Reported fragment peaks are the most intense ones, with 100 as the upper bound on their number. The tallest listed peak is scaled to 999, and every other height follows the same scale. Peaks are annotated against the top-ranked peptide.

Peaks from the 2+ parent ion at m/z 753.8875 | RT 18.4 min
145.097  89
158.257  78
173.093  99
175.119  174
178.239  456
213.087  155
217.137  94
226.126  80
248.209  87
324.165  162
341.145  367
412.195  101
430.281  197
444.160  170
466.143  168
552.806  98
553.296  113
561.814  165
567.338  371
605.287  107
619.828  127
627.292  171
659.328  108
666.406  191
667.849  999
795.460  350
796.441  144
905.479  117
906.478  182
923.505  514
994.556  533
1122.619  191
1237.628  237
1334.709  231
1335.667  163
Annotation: 175.119 = y1+, 430.281 = y4+, 567.338 = y5+, 666.406 = y6+, 795.460 = y7+, 923.505 = y8+, 994.556 = y9+, 1122.619 = y10+, 561.814 = y10++, 1237.628 = y11+, 1334.709 = y12+, 667.849 = y12++, 173.093 = b2+, 905.479 = y8-H2O+, 906.478 = y8-NH3+, 552.806 = y10-H2O++, 553.296 = y10-NH3++, 659.328 = y12-NH3++, 145.097 = a2+, 213.087 = int PD, 341.145 = int PDQ
Best candidate: ATPDQAQEVHAALR, probability 99%
Calculated mass: 1505.7587 Da
Error: +1.2 ppm
Matched intensity: 72%
Cleavages seen: 10 of 13
From protein: Uncharacterized protein (I4F81_007602, A0ACC3C4H2)
Residues: 294-307
Neutral mass: 1505.760 Da
Peptide ends: one end was not made by the enzyme
Order taken from the database: A1-T2, A11-L13

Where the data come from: Sample: Pyropia haitanensis. The study asks how the intertidal red alga Neoporphyra haitanensis responds at the protein level to desiccation and rehydration cycling. Thalli were air-dried to set relative water contents and then rehydrated. These runs compare fully hydrated thalli with thalli dried to 5% relative water content, using label-free proteomics. Recorded for this sample: material: thalli; treatment: desiccation to 5% relative water content. The peptides result from digestion with trypsin. Note that the data were acquired on Orbitrap Fusion Lumos with HCD fragmentation.